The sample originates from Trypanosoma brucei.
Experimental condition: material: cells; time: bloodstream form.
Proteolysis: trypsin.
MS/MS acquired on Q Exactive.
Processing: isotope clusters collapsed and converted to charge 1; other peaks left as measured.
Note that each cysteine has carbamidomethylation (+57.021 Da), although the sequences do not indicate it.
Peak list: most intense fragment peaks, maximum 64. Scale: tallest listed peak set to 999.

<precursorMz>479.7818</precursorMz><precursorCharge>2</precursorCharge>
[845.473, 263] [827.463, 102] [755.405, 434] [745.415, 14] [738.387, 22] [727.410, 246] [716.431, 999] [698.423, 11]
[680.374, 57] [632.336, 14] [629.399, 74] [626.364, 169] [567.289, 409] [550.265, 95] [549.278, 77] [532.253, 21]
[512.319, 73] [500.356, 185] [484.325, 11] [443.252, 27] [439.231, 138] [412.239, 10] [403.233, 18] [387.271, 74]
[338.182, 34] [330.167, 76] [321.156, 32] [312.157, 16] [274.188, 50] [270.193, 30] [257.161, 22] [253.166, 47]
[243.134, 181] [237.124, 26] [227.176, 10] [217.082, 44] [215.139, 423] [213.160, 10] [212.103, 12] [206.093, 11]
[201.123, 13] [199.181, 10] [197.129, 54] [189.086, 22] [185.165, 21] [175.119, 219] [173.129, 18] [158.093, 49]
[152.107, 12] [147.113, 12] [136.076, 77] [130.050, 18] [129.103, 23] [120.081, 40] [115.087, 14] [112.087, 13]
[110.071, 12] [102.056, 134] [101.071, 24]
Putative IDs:
#1 LESELIVR	firm
Modified residues: none | Molecular formula: C42H75N11O14 | Mass error: -0.5 ppm | Explained intensity: 57% | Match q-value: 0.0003 | Order not shown by the fragments: none
Fragment matches: 102.056: immonium E, 112.087: immonium R-NH3, 158.093: y1-NH3, 175.119: y1, 185.165: internal IV-CO, 189.086: internal ES-CO, 199.181: internal LI-CO, 213.160: internal IV, 215.139: a2, 217.082: internal ES, 227.176: internal LI, 243.134: b2, 257.161: y2-NH3, 274.188: y2, 312.157: b3-H2O, 330.167: b3, 387.271: y3, 443.252: internal SELI, 500.356: y4, 629.399: y5, 698.423: y6-H2O, 716.431: y6, 827.463: y7-H2O, 845.473: y7